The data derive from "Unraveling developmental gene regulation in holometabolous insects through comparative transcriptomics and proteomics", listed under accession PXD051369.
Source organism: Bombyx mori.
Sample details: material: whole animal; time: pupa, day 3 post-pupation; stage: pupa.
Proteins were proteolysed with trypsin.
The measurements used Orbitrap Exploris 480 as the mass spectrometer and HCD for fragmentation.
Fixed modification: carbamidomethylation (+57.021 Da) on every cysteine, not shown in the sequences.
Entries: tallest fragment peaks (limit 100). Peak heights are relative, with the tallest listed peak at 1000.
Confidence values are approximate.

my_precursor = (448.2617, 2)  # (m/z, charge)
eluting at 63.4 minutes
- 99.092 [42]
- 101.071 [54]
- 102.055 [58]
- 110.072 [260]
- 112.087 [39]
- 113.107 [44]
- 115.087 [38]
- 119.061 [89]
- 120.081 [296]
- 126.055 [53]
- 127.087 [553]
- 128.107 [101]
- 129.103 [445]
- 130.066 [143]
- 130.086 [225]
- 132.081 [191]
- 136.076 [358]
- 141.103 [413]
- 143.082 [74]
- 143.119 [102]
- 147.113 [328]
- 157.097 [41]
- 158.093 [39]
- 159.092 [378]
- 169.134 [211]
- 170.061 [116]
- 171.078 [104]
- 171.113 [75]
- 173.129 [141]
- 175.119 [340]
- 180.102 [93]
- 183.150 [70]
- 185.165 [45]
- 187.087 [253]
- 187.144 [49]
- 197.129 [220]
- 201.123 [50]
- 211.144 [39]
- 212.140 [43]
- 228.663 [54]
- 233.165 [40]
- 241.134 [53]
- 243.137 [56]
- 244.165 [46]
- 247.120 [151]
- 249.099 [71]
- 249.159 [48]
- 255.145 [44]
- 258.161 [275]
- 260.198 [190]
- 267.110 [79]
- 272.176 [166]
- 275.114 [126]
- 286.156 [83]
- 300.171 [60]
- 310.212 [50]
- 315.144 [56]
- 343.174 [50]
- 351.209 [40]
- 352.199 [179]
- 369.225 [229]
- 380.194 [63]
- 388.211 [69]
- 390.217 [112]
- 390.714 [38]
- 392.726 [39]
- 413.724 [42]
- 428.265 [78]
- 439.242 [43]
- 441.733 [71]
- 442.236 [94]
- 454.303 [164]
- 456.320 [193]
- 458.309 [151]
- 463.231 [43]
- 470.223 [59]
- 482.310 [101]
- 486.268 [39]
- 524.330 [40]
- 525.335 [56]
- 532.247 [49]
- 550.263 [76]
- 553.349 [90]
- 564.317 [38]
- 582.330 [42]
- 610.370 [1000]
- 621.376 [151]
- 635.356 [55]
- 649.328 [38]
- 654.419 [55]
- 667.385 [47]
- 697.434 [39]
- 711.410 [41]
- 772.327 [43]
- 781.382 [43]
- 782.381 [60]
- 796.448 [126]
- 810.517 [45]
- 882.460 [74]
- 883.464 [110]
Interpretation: VWGALPPR (confidence 99%)
Error: +1.4 ppm | Matched intensity: 26% | Bonds covered: 6 of 7 | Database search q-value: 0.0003 | Neutral mass: 894.509 Da
What each peak is:
mz,ion
175.12,y1 +R
369.23,y3 +PP
482.31,y4 +L
553.35,y5 +A
610.37,y6 +G
796.45,y7 +W
286.16,b2 +VW
343.17,b3 +G
158.09,y1-NH3
255.15,y2-NH3
352.20,y3-NH3
390.22,y7-NH3^2
258.16,a2
315.14,WGA internal
112.09,imm. R-NH3
159.09,imm. W